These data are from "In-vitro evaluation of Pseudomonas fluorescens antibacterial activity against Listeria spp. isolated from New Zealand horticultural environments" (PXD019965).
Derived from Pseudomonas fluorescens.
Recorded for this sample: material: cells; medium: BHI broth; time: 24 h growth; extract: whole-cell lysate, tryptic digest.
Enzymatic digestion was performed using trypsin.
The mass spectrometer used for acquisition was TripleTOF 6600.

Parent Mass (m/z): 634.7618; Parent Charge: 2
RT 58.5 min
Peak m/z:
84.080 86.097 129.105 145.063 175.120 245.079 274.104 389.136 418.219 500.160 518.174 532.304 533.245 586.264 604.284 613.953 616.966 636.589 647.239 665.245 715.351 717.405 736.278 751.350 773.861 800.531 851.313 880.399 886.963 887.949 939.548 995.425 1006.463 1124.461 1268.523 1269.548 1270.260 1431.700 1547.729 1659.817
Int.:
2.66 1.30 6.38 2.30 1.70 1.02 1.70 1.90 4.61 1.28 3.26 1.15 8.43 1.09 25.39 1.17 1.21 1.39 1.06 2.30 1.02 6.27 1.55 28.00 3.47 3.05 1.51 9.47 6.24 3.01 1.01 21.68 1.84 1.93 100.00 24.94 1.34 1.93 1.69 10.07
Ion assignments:
y1: 175.120
y3: 418.219
y4: 533.245
y5: 604.284
y6: 751.350
y7: 880.399
y8: 995.425
y9: 1124.461
b2: 145.063
b3: 274.104
b4: 389.136
b5: 518.174
b6: 665.245
b7: 736.278
b8: 851.313
y5-H2O: 586.264
b5-H2O: 500.160
b6-H2O: 647.239
p: 1268.523
Peptide candidates:
1) SGEDEFADGWR - confident, 99%
Calculated mass: 1267.5105 Da
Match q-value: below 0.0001
Order not shown by the fragments: S1-G2, G9-W10